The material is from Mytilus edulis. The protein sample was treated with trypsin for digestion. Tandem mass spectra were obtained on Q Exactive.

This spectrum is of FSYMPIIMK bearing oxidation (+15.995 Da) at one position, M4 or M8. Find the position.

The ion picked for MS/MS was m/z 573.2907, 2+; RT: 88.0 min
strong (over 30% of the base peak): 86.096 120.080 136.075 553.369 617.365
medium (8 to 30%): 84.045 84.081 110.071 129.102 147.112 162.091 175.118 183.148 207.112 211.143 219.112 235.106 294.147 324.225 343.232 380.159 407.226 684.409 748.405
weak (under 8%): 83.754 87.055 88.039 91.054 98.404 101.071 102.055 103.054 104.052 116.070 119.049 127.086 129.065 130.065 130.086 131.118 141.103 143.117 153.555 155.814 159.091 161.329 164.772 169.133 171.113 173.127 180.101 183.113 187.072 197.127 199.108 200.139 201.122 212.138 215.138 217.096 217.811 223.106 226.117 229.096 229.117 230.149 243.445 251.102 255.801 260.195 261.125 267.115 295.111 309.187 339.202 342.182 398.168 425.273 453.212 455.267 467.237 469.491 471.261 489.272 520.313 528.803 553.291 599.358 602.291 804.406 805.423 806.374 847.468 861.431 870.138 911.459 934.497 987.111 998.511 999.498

A modification at M8 accounts for y2 at 294.147, y3 at 407.226 and y5 at 617.365, whereas one at M4 does not. The residue carrying it is M8: FSYMPIIM(+15.99)K.

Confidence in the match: very high
Peak identities:
ion	m/z
y1	147.112
y2	294.147
y3	407.226
y4	520.313
y5	617.365
y5^2	309.187
y6	748.405
y7	911.459
b2	235.106
b3	398.168
y1-H2O	129.102
y1-NH3	130.086
y2-CH4SO	230.149
y3-CH4SO	343.232
y5-CH4SO	553.369
y6-CH4SO	684.409
y7-CH4SO	847.468
y8-CH4SO	934.497
b2-H2O	217.096
b3-H2O	380.159
a2	207.112
internal-PI-CO	183.148
internal-PI	211.143
internal-SY-CO	223.106
internal-SY	251.102
internal-IM(+15.99)	261.125
internal-YM-CO	267.115
internal-YM	295.111
internal-PII	324.225
internal-MPI	342.182
internal-MPII	455.267
internal-PIIM(+15.99)	471.261
immonium K-NH3	84.081
immonium L/I	86.096
immonium M	104.052
immonium F	120.080
immonium Y	136.075